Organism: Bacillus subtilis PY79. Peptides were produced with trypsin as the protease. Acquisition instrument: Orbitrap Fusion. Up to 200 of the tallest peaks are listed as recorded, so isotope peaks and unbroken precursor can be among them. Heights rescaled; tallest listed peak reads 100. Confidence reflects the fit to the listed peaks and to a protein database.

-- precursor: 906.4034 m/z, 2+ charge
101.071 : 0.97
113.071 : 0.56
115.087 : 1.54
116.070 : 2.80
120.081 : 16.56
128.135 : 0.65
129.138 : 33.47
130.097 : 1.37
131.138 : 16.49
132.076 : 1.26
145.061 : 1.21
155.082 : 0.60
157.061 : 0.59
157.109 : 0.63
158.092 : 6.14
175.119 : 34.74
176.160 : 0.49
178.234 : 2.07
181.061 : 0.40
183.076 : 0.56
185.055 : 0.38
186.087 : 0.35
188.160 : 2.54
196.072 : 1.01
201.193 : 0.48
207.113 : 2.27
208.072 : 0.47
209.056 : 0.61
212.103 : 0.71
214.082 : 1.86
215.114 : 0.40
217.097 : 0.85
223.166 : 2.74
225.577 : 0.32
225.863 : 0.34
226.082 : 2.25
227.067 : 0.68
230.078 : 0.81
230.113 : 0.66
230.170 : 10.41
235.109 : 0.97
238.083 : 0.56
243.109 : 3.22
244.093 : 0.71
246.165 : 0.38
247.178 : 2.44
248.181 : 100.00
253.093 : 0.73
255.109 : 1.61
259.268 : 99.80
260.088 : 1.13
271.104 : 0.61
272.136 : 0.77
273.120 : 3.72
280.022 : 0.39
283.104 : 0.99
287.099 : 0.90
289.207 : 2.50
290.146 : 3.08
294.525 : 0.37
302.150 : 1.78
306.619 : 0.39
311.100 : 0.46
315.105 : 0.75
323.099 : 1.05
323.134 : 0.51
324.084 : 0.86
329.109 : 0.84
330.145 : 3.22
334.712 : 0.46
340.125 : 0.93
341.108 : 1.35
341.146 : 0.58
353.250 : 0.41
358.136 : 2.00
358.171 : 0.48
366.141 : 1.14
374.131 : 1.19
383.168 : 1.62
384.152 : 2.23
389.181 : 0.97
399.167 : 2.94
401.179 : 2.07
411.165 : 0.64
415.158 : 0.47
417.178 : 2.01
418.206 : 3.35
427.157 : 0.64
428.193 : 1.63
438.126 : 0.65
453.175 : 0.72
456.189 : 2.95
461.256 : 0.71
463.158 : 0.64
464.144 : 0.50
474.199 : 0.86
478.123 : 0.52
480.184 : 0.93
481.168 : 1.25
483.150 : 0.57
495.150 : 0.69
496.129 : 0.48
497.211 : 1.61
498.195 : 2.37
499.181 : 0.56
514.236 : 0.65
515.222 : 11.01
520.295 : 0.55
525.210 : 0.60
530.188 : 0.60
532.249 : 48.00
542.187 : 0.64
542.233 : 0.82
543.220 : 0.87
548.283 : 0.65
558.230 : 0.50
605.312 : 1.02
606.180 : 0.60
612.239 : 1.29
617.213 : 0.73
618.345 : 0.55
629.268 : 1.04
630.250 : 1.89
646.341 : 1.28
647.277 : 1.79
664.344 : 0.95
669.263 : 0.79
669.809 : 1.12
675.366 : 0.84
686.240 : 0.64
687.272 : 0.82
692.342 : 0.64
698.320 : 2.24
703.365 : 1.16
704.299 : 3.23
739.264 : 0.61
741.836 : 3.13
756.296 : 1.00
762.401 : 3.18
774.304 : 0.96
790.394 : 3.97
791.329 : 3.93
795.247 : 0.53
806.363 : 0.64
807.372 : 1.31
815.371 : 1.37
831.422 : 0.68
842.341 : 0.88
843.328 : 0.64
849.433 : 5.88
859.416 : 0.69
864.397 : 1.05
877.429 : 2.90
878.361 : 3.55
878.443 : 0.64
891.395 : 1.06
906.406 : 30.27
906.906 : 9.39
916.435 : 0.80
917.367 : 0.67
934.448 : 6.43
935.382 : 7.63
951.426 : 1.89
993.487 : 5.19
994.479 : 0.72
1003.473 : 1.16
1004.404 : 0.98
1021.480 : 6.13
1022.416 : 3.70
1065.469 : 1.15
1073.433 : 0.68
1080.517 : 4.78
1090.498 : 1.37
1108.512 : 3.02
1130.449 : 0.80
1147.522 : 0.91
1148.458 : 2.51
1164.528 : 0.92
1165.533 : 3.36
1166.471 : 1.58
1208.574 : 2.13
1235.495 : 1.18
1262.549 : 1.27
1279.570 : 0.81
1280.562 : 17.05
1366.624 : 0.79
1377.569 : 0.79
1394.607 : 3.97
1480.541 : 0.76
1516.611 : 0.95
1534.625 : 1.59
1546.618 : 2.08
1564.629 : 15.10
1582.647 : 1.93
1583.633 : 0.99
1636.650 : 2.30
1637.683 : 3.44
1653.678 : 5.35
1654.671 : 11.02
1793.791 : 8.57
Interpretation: [+229.1629]-Q[-17.0265]AFSGSSGSSGDNQDR [0.70]
Observed mass: 1810.792 Da
Fragment assignments: {"101.07": "imm(Q)", "120.08": "imm(F)", "128.14": "reporter", "129.14": "reporter", "131.14": "reporter", "157.11": "y1-H2O", "158.09": "y1-NH3", "175.12": "y1", "230.17": "intact tag", "260.09": "int SGD", "272.14": "y2-H2O", "273.12": "y2-NH3", "287.10": "int GDN", "290.15": "y2", "358.14": "int DNQ", "374.13": "int SGDN", "401.18": "y3-NH3", "415.16": "int GDNQ", "418.21": "y3", "514.24": "y4-H2O", "515.22": "y4-NH3", "532.25": "y4", "618.35": "a4", "629.27": "y5-H2O", "630.25": "y5-NH3", "646.34": "b4", "647.28": "y5", "675.37": "a5", "687.27": "y6-NH3", "703.37": "b5", "704.30": "y6", "762.40": "a6", "774.30": "y7-NH3", "790.39": "b6", "791.33": "y7", "849.43": "a7", "859.42": "b7-H2O", "877.43": "b7", "878.36": "y8", "906.41": "precursor^2+", "906.91": "precursor^2+ iso1", "916.44": "b8-H2O", "917.37": "y9-H2O", "934.45": "b8", "935.38": "y9", "993.49": "a9", "1003.47": "b9-H2O", "1004.40": "y10-H2O", "1021.48": "b9", "1022.42": "y10", "1080.52": "a10", "1090.50": "b10-H2O", "1108.51": "b10", "1147.52": "b11-H2O", "1148.46": "y12-H2O", "1165.53": "b11", "1166.47": "y12", "1235.50": "y13-H2O", "1262.55": "b12-H2O", "1280.56": "b12", "1377.57": "b13-NH3", "1394.61": "b13", "1637.68": "b15"}